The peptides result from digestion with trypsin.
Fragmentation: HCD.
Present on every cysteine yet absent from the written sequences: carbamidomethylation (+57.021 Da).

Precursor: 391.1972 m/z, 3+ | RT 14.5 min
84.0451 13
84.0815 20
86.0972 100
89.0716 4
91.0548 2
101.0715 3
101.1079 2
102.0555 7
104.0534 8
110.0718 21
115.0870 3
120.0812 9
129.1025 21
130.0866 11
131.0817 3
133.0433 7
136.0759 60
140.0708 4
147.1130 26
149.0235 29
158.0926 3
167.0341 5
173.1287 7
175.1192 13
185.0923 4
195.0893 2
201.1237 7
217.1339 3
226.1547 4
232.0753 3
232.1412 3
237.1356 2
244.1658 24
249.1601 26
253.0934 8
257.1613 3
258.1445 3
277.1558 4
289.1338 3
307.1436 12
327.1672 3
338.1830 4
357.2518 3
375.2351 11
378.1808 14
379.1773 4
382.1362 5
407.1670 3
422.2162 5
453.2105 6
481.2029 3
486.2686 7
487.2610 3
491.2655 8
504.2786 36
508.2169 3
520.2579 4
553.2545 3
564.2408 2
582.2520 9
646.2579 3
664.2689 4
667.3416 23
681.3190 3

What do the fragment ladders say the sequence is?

At charge 3+, a precursor m/z of 391.1972 gives a neutral mass of 1170.570 Da.

y series, read from the C-terminus, starting from water plus a proton (19.018):
y1 147.1130: +128.0952 = K
y2 307.1436: +160.0306 = C(+57.02)
y3 378.1808: +71.0372 = A
y4 491.2655: +113.0847 = L/I
Taking the last y ion from MH+ leaves 680.31 = residues left unassigned

Reading the b ions from the N-terminus, with a proton (1.007) as the start:
b2 201.1237: +200.1164 = possibly L/I + S, or T + V
b3 338.1830: +137.0593 = H
b4 453.2105: +115.0275 = D
b5 582.2520: +129.0415 = E
b6 681.3190: +99.0670 = V

Combined: {200.1164}HDEVLACK. These steps give only the mass of each gap. I and L are not distinguished.

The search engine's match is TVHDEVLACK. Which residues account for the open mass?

200.1164 = TV (calculated 200.116)
The peptide's calculated mass is 1170.570 Da.

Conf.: very strong
Marked peaks:
ion	m/z
imm E-H2O	84.05
imm K-NH3	84.08
imm L/I	86.10
imm K	101.11
imm E	102.06
imm H	110.07
y1-H2O	129.10
y1-NH3	130.09
imm C(cam)	133.04
y1	147.11
a2	173.13
b2	201.12
y2-H2O	289.13
y2	307.14
b3	338.18
y3	378.18
HDE internal	382.14
b4	453.21
VHDE internal	481.20
y4	491.27
b5-H2O	564.24
b5	582.25
b6	681.32